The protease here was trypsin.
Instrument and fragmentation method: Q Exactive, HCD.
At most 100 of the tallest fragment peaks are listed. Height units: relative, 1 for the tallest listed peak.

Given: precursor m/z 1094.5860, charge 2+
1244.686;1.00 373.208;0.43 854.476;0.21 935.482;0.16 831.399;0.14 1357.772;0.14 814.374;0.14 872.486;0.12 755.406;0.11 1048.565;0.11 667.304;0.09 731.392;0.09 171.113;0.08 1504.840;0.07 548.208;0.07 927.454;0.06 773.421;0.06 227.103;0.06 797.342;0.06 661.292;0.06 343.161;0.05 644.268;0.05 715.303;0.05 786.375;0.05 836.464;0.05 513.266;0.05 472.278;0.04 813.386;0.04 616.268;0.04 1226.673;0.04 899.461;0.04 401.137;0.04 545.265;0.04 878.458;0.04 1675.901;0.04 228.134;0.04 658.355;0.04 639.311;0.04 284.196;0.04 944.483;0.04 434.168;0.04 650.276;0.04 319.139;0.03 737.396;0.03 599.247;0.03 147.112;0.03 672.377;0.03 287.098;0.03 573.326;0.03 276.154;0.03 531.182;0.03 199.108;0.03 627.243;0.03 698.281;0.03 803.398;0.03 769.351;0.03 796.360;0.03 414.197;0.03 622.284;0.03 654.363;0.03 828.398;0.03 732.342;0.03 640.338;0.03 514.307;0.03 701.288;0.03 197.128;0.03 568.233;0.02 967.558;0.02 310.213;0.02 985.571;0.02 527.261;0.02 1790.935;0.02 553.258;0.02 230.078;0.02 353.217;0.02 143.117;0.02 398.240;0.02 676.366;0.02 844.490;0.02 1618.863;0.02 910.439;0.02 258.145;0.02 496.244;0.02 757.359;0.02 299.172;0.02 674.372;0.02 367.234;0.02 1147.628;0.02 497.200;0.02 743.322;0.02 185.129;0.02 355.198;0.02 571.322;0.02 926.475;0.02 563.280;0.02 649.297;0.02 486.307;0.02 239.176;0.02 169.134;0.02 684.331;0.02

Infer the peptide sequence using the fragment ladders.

The precursor, m/z 1094.5860 with charge state 2+, has neutral mass 2187.157 Da.

y series, C-terminal residue first, counted from water plus a proton (19.018):
y1 147.112: +128.094 = K
y2 276.154: +129.042 = E
y3 373.208: +97.054 = P
y4 472.278: +99.070 = V
y5 573.326: +101.048 = T
y6 674.372: +101.046 = T
y7 731.392: +57.020 = G
y8 878.458: +147.066 = F
y9 935.482: +57.024 = G
y10 1048.565: +113.083 = L/I
y11 1147.628: +99.063 = V
y12 1244.686: +97.058 = P
y13 1357.772: +113.086 = L/I
y14 1504.840: +147.068 = F
y16 1675.901: +171.061 = possibly G + N
y17 1790.935: +115.034 = D
Step from the final y ion to the whole peptide (MH+): 397.23 = residues not identified by this step

The b-ion series, read from the N-terminus, with a start of 1.007 (one proton):
b2 171.113: +170.106 = possibly A + V, or G + L/I
b3 284.196: +113.083 = L/I
b4 398.240: +114.044 = N
b5 513.266: +115.026 = D
b7 684.331: +171.065 = possibly G + N
b8 831.399: +147.068 = F
b9 944.483: +113.084 = L/I

Reading, N- to C-terminus: [gap 170.106]LND[gap 171.065]FLPVLGFGTTVPEK (unresolved stretches are given as masses). Any L could be I.

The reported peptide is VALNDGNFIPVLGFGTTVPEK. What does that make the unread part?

170.106 = VA (calculated 170.106)
171.065 = GN (calculated 171.064)
Calculated mass 2187.158 Da; observed 2187.157 Da.

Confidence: 0.99
Ion assignments: a2 at 143.117 | y1 at 147.112 | internal-PV-CO at 169.134 | b2 at 171.113 | internal-AL at 185.129 | internal-PV at 197.128 | internal-PE-CO at 199.108 | internal-PE at 227.103 | internal-LN at 228.134 | internal-ND at 230.078 | y2-H2O at 258.145 | y2 at 276.154 | b3 at 284.196 | internal-NDG at 287.098 | internal-ALN at 299.172 | internal-IPV at 310.213 | internal-GNF at 319.139 | internal-LND at 343.161 | y3-H2O at 355.198 | internal-PVLG at 367.234 | y3 at 373.208 | b4 at 398.240 | internal-ALND at 414.197 | internal-DGNF at 434.168 | y4 at 472.278 | b5-NH3 at 496.244 | b5 at 513.266 | b6-NH3 at 553.258 | internal-PVLGFG at 571.322 | y5 at 573.326 | b7-NH3 at 667.304 | y6 at 674.372 | b7 at 684.331 | y7 at 731.392 | a8 at 803.398 | b8-H2O at 813.386 | b8-NH3 at 814.374 | b8 at 831.399 | y8 at 878.458 | b9-H2O at 926.475 | b9-NH3 at 927.454 | y9 at 935.482 | b9 at 944.483 | y10 at 1048.565 | y11 at 1147.628 | y12-H2O at 1226.673 | y12 at 1244.686 | y13 at 1357.772 | y14 at 1504.840 | y16 at 1675.901 | y17 at 1790.935